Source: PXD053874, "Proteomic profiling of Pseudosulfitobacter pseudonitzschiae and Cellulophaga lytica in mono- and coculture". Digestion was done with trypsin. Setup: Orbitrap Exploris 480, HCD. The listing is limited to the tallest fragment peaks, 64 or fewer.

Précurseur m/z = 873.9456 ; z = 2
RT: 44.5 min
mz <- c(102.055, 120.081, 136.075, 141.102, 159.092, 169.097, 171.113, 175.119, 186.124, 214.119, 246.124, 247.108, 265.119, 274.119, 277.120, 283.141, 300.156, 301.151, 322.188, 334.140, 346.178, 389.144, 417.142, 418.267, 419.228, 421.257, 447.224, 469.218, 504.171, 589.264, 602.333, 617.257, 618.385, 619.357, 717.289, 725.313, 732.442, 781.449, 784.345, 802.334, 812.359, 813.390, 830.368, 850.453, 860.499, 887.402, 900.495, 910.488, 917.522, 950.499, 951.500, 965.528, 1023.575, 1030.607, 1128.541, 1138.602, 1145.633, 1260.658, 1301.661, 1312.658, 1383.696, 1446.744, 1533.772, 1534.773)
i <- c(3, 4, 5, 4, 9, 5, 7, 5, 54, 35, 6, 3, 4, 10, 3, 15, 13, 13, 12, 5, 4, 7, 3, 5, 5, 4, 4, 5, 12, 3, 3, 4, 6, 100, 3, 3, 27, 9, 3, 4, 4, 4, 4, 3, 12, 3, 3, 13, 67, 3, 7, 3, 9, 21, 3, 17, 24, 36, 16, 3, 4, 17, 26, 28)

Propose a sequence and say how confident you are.
- NVSWDDLGQIPTVFR [almost certain]

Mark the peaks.
120.08: F immonium, 159.09: W immonium, 171.11: int. LG, 175.12: y1, 186.12: a2, 214.12: b2, 246.12: int. SW-CO, 274.12: int. SW, 283.14: b3-H2O, 301.15: b3, 322.19: y2, 389.14: int. SWD, 417.14: int. WDD, 421.26: y3, 469.22: b4-H2O, 504.17: int. SWDD, 602.33: y5-NH3, 619.36: y5, 717.29: b6, 732.44: y6, 812.36: b7-H2O, 830.37: b7, 860.50: y7, 900.50: y8-NH3, 917.52: y8, 1030.61: y9, 1128.54: b10, 1145.63: y10, 1260.66: y11, 1446.74: y12, 1533.77: y13, 1534.77: y13 13C

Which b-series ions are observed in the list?
b2, b3, b6, b7 and b10.